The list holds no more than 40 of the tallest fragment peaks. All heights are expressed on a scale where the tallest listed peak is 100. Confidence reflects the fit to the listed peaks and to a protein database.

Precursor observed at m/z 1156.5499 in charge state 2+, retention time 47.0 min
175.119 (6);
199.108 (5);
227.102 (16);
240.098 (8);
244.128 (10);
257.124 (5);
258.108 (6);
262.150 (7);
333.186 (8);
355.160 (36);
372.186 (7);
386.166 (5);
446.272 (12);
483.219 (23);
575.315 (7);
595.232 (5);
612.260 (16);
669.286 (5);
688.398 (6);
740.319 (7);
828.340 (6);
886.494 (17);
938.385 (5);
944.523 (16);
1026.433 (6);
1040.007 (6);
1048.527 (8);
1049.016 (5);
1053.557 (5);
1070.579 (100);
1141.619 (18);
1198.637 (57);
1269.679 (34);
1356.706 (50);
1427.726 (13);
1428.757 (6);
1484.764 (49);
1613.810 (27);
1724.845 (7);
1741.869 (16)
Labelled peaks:
1070.579  y10
1198.637  y12
1356.706  y14
1484.764  y16
355.160  int PEQ
1269.679  y13
1613.810  y17
483.219  int PEQQ
1141.619  y11
886.494  y8
227.102  int EP
612.260  int PEQQE
1741.869  y18
446.272  y4
1048.527  y21(2+)
240.098  int EQ-18
333.186  y3
575.315  y5
1724.845  y18-17
262.150  y2
1040.007  y21-17(2+)
688.398  y6
828.340  b7
175.119  y1
258.108  int EQ
938.385  b9-18
1053.557  y10-17
257.124  int QQ
669.286  int PEQQEG
199.108  int PT
386.166  int EQQ
Assignment: SEPEQQEGASAGAPSPTLELASR
Match confidence: very high
PTMs: none
Elemental formula: C95H154N28O39
Theoretical neutral mass: 2311.0928 Da
Precursor error: -3.3 ppm
Matched intensity: 88%
Cleavages seen: 16 of 22
Neutral mass: 2311.085 Da

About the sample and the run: The sample was sourced from Homo sapiens. Sample details: clinical group: rheumatoid arthritis; material: CD14+ monocytes; treatment: tocilizumab; time: 4 months; method: LC-MS/MS Q Exactive. Fragmentation = HCD.